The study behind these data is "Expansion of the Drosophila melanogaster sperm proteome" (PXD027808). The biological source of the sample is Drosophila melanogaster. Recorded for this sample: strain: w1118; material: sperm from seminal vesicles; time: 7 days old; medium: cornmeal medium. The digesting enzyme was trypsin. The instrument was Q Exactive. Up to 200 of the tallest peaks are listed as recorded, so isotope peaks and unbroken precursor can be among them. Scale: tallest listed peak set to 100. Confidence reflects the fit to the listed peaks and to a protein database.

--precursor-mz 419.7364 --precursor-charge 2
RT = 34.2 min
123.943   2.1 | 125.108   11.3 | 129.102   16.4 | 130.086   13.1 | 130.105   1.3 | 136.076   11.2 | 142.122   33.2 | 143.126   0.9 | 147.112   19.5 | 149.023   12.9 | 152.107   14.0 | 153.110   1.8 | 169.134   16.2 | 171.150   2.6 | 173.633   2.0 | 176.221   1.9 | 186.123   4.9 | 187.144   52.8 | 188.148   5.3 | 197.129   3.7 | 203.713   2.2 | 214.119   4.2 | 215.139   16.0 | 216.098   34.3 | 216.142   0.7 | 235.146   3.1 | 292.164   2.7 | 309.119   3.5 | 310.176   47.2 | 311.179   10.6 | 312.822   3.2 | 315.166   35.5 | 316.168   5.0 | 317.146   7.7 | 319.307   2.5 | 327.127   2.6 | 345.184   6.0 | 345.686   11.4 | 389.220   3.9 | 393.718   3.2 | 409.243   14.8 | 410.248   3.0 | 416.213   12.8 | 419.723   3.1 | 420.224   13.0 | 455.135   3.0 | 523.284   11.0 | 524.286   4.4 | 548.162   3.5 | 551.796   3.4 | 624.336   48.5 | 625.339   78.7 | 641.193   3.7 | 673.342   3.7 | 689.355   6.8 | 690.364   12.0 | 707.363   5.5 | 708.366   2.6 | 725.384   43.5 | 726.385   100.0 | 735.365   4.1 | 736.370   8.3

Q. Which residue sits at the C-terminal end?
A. K, lysine.

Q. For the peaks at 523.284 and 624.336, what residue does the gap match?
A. They sit 101.052 apart, and that matches threonine (T) (residue mass 101.048).

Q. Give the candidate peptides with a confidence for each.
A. LTTNVYK
Estimated confidence: 99%

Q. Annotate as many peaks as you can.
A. {"129.102": "y1-H2O", "130.086": "y1-NH3", "130.105": "y1-H2O+i", "136.076": "Imm-Y", "147.112": "y1", "187.144": "a2", "188.148": "a2+i", "197.129": "b2-H2O", "215.139": "b2", "216.142": "b2+i", "292.164": "y2-H2O", "310.176": "y2", "311.179": "y2+i", "315.166": "internal TNV", "316.168": "internal TNV+i", "317.146": "internal TTN", "409.243": "y3", "410.248": "y3+i", "416.213": "internal TTNV", "523.284": "y4", "524.286": "y4+i", "624.336": "y5", "707.363": "y6-H2O", "708.366": "y6-H2O+i", "725.384": "y6"}

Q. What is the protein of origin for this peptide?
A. Male fertility factor kl3 (kl-3, A8Y5B7), residues 2186 to 2192.

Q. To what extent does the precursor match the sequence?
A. Error in ppm: -1.6 (calculated m/z 419.7371).

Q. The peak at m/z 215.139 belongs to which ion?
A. That's b2 at m/z 215.139, in other words the first 2 residues (LT), charge 1+.